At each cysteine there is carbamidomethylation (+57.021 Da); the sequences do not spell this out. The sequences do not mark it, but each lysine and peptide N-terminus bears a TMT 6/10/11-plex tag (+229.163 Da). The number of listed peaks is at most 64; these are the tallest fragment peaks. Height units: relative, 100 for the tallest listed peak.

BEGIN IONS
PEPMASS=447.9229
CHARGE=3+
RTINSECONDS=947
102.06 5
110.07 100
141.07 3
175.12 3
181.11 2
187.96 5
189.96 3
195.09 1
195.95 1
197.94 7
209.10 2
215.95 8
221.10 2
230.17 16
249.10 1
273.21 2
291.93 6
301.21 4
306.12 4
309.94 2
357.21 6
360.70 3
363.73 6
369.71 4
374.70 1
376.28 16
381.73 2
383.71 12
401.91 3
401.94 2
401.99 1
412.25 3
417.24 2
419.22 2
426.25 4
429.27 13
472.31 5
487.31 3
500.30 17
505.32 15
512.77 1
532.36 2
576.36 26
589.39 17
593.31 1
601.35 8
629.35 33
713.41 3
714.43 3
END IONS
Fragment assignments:
* 102.06 = immonium E
* 110.07 = immonium H
* 181.11 = internal HA-28
* 209.10 = internal HA
* 230.17 = intact tag
* 273.21 = a1
* 301.21 = b1
* 357.21 = y4^2
* 374.70 = b5-18^2
* 376.28 = y1
* 383.71 = b5^2
* 419.22 = b6^2
* 429.27 = b2
* 472.31 = a3
* 487.31 = y2-18
* 500.30 = b3
* 505.32 = y2
* 512.77 = y7-17^2
* 576.36 = y3
* 601.35 = a4
* 629.35 = b4
* 713.41 = y4
Assignment: AQAEHAEK (near certain)
Calculated mass: 1340.7454 Da
Precursor error: +1.1 ppm
Explained intensity: 75%
Backbone bonds with an ion: 7 of 7
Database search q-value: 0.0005
Protein's organism: Rattus norvegicus
Measured neutral mass: 1340.747 Da
Stretches of unproven order: none

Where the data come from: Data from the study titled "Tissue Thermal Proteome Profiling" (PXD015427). The origin of the sample is Rattus norvegicus. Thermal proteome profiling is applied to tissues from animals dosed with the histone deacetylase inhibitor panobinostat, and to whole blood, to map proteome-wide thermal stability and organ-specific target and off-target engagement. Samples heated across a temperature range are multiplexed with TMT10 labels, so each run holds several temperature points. Proteins were cut into peptides with trypsin. Instrument: Q Exactive; fragmentation: HCD.